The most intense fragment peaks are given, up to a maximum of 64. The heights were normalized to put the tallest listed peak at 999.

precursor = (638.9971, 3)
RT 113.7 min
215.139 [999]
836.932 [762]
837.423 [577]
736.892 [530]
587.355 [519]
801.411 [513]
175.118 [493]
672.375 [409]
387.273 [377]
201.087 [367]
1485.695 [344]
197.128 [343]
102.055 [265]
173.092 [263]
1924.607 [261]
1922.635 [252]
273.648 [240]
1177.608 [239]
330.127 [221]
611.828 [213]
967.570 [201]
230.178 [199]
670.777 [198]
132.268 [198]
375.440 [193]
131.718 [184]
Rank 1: ELAEEVGVRETDAELVR, 90%
PTMs: none; Monoisotopic mass: 1913.9694 Da; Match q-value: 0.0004; Order taken from the database: E1-L2, V6-D12, A13-E14, L15-V16
Peak labels:
215.139 [999] a_2
836.932 [762] y_15(2+)
837.423 [577] ?
736.892 [530] y_13(2+)
587.355 [519] y_5
801.411 [513] y_14(2+)
175.118 [493] y_1
672.375 [409] y_12(2+)
387.273 [377] y_3
201.087 [367] internal AE
1485.695 [344] ?
197.128 [343] ?
102.055 [265] a_1
173.092 [263] internal AE-CO
1924.607 [261] ?
1922.635 [252] ?
273.648 [240] ?
1177.608 [239] ?
330.127 [221] ?
611.828 [213] ?
967.570 [201] ?
230.178 [199] ?
670.777 [198] ?
132.268 [198] ?
375.440 [193] ?
131.718 [184] ?

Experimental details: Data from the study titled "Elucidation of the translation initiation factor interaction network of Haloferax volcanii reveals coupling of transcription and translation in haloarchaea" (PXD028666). The sample was obtained from Haloferax volcanii. Sample details: material: cytoplasmic extract, nickel affinity eluate; extract: His6-tag co-affinity isolation, tryptic digest. For digestion, trypsin was used. Fragment spectra were generated by HCD and measured on LTQ Orbitrap Velos.